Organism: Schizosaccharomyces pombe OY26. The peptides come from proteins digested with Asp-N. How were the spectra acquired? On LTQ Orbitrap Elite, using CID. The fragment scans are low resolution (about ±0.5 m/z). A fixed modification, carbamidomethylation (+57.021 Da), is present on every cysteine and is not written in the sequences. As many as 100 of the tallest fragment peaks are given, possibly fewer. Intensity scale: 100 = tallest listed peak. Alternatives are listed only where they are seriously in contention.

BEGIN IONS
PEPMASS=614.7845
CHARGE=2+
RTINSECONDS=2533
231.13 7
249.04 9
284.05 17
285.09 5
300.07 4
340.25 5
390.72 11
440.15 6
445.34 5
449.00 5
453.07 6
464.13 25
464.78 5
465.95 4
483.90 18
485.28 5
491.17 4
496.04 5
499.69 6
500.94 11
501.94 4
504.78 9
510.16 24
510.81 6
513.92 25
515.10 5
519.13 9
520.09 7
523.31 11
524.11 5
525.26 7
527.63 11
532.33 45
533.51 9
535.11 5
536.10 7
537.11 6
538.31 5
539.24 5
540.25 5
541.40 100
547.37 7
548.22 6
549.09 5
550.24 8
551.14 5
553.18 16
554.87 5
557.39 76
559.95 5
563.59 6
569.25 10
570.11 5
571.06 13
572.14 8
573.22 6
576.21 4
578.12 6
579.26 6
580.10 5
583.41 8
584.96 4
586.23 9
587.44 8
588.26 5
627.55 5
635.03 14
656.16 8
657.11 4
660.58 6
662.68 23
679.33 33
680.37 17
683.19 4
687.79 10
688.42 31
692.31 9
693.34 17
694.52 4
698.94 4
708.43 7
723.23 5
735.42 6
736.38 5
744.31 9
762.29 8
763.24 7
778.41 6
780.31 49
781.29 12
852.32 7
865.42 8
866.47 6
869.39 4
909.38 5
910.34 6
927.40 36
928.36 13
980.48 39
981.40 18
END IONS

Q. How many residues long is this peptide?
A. 10 residues long.

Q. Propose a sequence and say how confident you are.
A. DSVFSRCKTE
Confidence: near certain, 99%

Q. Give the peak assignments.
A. 541.40: b9²⁺, 557.39: y9²⁺, 780.31: y6, 980.48: b8, 927.40: y7, 513.92: y8²⁺, 464.13: y7²⁺, 981.40: b8 M+1, 693.34: y5, 284.05: b3-H2O, 928.36: y7 M+1, 781.29: y6 M+1, 390.72: y6²⁺, 692.31: b6, 249.04: y2, 762.29: y6-H2O, 231.13: y2-H2O, 852.32: b7, 536.10: b5, 909.38: y7-H2O, 694.52: y5 M+1

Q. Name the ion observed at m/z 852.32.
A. Assignment for m/z 852.32: b7, i.e. the first 7 residues (DSVFSRC), charge 1+.

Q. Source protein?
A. Putative phospho-2-dehydro-3-deoxyheptonate aldolase (SPAC24H6.10c, Q09755), residues 11 to 20.